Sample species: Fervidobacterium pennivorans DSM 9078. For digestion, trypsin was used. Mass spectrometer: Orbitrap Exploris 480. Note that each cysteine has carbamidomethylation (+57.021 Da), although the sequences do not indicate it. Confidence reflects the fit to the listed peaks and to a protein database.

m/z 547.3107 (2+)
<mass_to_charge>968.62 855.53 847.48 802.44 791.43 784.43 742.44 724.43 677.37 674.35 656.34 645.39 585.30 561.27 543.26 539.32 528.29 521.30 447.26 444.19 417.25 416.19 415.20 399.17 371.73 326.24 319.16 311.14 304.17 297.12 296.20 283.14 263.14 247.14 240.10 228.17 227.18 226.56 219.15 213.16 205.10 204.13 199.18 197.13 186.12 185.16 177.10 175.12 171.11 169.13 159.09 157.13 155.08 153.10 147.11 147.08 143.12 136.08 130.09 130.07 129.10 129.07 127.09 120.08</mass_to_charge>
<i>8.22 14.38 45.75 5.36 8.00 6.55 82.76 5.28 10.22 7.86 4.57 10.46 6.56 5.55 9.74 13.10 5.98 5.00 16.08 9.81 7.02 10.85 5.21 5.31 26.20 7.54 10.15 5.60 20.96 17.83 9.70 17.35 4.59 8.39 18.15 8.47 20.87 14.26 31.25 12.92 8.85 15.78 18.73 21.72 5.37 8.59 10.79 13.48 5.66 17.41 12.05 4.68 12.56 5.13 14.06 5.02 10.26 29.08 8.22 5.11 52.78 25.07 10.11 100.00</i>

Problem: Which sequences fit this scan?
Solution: FVGLQNFLR (prob. 0.95)

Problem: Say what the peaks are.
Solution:
| m/z | ion |
|---|---|
| 175.12 | y1 +R |
| 677.37 | y5 |
| 847.48 | y7 +GL |
| 247.14 | b2 +FV |
| 304.17 | b3 +G |
| 417.25 | b4 +L |
| 219.15 | a2 |
| 120.08 | imm(F) |

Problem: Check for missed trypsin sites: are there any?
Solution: There are none.

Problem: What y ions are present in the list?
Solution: y1, y5 and y7.

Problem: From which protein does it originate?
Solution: Carbohydrate ABC transporter membrane protein 1, CUT1 family (Ferpe_1777, H9UE87), residues 56 to 64.

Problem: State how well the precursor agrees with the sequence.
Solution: With a calculated m/z of 547.3113, the error comes to -1.1 ppm.